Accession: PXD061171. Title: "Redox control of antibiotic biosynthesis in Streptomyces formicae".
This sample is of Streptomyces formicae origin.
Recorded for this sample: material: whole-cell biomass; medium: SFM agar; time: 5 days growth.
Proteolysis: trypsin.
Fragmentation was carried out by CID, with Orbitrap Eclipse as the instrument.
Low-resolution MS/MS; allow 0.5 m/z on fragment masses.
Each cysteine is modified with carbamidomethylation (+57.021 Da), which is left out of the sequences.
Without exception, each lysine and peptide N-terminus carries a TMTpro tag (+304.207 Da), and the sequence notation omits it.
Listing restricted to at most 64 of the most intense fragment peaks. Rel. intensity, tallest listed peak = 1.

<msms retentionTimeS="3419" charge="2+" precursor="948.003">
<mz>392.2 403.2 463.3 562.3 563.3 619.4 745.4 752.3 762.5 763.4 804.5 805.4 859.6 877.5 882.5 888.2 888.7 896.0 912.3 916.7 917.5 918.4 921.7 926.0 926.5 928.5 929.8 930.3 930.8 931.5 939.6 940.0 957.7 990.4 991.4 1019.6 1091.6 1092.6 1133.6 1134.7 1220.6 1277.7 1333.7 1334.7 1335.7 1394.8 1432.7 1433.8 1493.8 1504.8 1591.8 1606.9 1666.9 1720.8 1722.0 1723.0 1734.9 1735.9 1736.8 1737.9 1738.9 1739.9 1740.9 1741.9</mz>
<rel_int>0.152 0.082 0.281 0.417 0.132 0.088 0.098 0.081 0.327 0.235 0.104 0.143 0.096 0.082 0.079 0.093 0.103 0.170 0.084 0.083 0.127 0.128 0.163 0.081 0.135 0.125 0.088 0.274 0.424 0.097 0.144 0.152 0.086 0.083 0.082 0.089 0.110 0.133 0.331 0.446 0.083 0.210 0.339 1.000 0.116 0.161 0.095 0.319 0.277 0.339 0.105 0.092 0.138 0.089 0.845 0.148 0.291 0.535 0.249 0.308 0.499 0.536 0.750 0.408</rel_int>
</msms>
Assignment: SAVGGQTNNPYVLDR
Match confidence: 99%
Modified residues: only the fixed ones; Formula: C75[13C]7H132N22[15N]2O27; Calculated mass: 1893.9869 Da; Bonds covered: 10 of 14; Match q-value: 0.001; From protein: N-carbamoylputrescine amidase (KY5_6137c, A0A291QI86); Position in protein: 125-139; Taxon: Streptomyces formicae; Cleavage: one end was not made by the enzyme
Fragment matches:
  403.2 y3
  762.5 y6
  990.4 y8
  1091.6 y9
  1333.7 y12
  1432.7 y13
  392.2 b1
  463.3 b2
  562.3 b3
  619.4 b4
  804.5 b6
  1019.6 b8
  1133.6 b9
  1720.8 b14
  745.4 y6-NH3
  877.5 a7
  563.3 b3 isotope